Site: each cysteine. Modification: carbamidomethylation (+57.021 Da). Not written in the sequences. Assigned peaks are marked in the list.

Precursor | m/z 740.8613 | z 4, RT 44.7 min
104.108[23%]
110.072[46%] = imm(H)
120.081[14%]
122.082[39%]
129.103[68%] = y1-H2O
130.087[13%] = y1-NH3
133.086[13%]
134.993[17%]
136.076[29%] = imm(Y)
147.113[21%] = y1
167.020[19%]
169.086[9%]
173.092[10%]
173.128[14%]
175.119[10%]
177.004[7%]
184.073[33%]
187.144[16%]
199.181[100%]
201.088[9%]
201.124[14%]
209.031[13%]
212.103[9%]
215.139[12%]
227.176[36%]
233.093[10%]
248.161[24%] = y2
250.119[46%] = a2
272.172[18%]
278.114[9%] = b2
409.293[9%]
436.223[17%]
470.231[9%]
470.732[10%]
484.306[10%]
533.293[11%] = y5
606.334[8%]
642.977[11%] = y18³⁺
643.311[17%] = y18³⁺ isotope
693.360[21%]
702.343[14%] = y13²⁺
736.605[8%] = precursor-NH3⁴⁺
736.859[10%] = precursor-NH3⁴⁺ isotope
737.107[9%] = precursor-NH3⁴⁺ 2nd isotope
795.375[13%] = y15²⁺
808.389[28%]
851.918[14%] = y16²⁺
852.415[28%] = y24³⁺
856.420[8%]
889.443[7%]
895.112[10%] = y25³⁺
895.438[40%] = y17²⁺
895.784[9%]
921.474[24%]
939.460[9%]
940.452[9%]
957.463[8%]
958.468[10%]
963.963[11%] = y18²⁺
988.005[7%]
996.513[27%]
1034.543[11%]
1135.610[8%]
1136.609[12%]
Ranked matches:
1. NYKAEIDSLHSLADGLNEADRDSPTTK	0.90
Formula: C124H198N36O48
Precursor mass error: +0.1 ppm
Share of listed intensity explained: 39%
Backbone bonds with an ion: 10 of 26
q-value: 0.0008
Neutral mass: 2959.416 Da
Stretches of unproven order: N1-Y2, A4-L9, A13-D14, G15-D22, S23-T25

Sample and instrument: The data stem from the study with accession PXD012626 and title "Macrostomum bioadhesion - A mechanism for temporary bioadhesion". Taxon: Macrostomum lignano. Enzyme: trypsin. Spectra were recorded on Q Exactive using HCD fragmentation.